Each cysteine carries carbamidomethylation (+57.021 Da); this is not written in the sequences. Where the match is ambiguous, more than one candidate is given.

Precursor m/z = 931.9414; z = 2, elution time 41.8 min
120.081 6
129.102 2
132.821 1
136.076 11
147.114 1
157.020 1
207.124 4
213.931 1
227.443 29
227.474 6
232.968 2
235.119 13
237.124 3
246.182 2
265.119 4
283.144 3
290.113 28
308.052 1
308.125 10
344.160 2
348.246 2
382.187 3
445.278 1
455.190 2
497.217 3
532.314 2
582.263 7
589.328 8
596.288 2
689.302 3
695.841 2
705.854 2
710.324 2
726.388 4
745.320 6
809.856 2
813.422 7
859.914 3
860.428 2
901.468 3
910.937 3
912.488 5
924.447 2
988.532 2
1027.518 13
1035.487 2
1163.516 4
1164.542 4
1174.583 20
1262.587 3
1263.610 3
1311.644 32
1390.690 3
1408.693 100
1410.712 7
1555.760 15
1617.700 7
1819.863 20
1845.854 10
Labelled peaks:
y13	1408.69
y12	1311.64
b2-H2O	290.11
y11	1174.58
y14	1555.76
internal PH	235.12
y10	1027.52
imm. Y	136.08
b2	308.13
y6	589.33
y8	813.42
b14	1617.70
imm. F	120.08
b13++	745.32
y9	912.49
internal PH-CO	207.12
y7	726.39
internal FPH	382.19
y13-H2O	1390.69
y15++	859.91
b5	689.30
internal PHFD	497.22
y13-H2O++	695.84
y2	246.18
b3	455.19
y5	532.31
y1-H2O	129.10
y4	445.28
y1	147.11
Best candidate: (carb)-TYFPHFDVSHGSAQVK (confidence 90%)
Mods: carbamylation on the N-terminus; Elemental formula: C85H119N23O25; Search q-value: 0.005; Precursor neutral mass: 1861.868 Da; Order taken from the database: none

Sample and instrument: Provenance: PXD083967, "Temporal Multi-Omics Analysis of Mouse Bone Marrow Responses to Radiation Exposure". The sample originates from Mus musculus. Conditions of this sample: strain: C57BL/6; material: bone marrow; method: proteomics LC-MS/MS, Orbitrap Exploris 240. The proteins underwent trypsin digestion.